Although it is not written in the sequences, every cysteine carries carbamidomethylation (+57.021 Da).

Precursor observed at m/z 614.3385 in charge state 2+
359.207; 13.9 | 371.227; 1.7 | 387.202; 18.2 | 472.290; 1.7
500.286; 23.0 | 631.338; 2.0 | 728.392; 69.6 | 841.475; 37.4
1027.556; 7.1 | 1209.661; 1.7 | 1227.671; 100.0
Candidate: K[+72.0211]WLPELVDR (90%)
Molecular formula: C57H90N14O16
Calculated mass: 1226.6659 Da
Backbone bonds with an ion: 4 of 8
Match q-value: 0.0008
Taxon: Mus musculus
Residues the ladder does not order: E5-R9
What each peak is: 359.207: a2, 387.202: b2, 472.290: a3, 500.286: b3, 631.338: y5, 728.392: y6, 841.475: y7, 1027.556: y8, 1227.671: p

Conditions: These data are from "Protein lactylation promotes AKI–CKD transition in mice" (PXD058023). Species: Mus musculus. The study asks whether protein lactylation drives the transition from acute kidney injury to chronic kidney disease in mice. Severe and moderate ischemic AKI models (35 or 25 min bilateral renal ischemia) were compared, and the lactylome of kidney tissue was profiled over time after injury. Conditions of this sample: material: kidney. Digested with trypsin. Spectra were acquired on timsTOF Pro. These are deconvoluted peaks, so an ion of higher charge, the precursor included, can appear at its 1+ m/z.